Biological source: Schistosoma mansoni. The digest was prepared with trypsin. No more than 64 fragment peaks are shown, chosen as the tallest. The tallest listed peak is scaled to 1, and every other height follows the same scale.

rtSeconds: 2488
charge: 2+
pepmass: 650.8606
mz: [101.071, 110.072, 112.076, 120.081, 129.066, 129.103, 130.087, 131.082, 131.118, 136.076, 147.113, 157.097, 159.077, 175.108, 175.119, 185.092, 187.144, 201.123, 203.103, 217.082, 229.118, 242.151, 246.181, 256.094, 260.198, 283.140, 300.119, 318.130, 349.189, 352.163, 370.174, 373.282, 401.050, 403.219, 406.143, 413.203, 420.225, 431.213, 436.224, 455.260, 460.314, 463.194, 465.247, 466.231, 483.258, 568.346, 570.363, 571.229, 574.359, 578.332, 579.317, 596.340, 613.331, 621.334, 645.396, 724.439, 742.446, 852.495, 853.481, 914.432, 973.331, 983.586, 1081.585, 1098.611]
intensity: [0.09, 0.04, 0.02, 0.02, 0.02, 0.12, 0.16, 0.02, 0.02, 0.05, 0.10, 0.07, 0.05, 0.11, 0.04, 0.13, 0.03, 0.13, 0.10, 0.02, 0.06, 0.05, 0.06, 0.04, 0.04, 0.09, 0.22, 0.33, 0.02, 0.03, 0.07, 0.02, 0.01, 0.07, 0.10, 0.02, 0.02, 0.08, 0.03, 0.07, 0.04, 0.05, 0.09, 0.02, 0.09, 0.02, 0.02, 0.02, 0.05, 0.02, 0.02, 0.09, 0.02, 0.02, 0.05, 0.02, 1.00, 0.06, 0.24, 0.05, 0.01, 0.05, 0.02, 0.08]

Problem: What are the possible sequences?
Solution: TTDLQPANSLIK, probability 99%

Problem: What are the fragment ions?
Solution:
101.071  imm(Q)
129.103  y1-H2O
130.087  y1-NH3
147.113  y1
175.108  a2
185.092  b2-H2O
201.123  int. SL
203.103  b2
217.082  int. TD
229.118  int. DL
242.151  int. LQ
260.198  y2
283.140  int. PAN
300.119  b3-H2O
318.130  b3
370.174  int. PANS
373.282  y3
403.219  a4
413.203  b4-H2O
431.213  b4
460.314  y4
483.258  int. PANSL
574.359  y5
596.340  int. PANSLI
645.396  y6
724.439  y7-H2O
742.446  y7
852.495  y8-H2O
853.481  y8-NH3
983.586  y9
1081.585  y10-NH3
1098.611  y10

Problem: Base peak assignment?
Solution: What appears at m/z 742.446 is y7, namely the last 7 residues (PANSLIK), charge 1+.